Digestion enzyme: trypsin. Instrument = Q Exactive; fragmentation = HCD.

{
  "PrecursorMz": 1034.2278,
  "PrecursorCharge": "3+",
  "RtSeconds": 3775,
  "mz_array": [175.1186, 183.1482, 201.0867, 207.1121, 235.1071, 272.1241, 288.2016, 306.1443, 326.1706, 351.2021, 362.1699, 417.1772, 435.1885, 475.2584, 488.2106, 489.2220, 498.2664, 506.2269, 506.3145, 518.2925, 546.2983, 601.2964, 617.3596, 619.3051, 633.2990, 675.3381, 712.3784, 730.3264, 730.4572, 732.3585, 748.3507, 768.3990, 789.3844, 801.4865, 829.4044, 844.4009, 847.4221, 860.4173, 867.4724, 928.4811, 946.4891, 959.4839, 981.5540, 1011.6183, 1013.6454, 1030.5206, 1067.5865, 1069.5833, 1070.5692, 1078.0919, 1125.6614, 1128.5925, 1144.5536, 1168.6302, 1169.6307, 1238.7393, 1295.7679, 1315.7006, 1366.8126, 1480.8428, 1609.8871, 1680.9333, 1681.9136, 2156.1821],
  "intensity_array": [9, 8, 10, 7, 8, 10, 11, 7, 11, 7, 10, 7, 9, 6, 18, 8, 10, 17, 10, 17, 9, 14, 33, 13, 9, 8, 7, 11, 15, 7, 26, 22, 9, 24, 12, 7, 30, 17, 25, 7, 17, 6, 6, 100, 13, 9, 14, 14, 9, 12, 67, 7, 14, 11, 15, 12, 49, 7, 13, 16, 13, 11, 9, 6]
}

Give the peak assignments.
175.1186 (y1) | 201.0867 (int AE) | 207.1121 (a2) | 235.1071 (b2) | 272.1241 (int AEA) | 288.2016 (y2) | 306.1443 (b3) | 362.1699 (int PYT) | 417.1772 (b4-H2O) | 435.1885 (b4) | 475.2584 (int PYTL) | 488.2106 (b5-H2O) | 506.2269 (b5) | 506.3145 (y9++) | 518.2925 (y4) | 601.2964 (b6-H2O) | 617.3596 (y5) | 619.3051 (b6) | 675.3381 (int PYTLAE) | 730.4572 (y6) | 748.3507 (b7) | 801.4865 (y7) | 829.4044 (b8-H2O) | 847.4221 (b8) | 928.4811 (b9-H2O) | 946.4891 (b9) | 1011.6183 (y9) | 1069.5833 (y20-NH3++) | 1078.0919 (y20++) | 1125.6614 (y10) | 1168.6302 (y22-NH3++) | 1238.7393 (y11) | 1295.7679 (y12) | 1366.8126 (y13) | 1480.8428 (y14) | 1609.8871 (y15) | 1680.9333 (y16)

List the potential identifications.
SFAEALEVVPYTLAENAGLNPIAIVTELR
Posterior probability: 99%

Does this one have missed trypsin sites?
Count: 0.

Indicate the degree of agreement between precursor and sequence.
Using the theoretical m/z of 1034.2237, one obtains an error of +4.0 ppm.

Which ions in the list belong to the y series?
y1, y2, y4, y5, y6, y7, y9, y10, y11, y12, y13, y14, y15, y16 and y20.

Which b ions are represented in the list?
b2, b3, b4, b5, b6, b7, b8 and b9.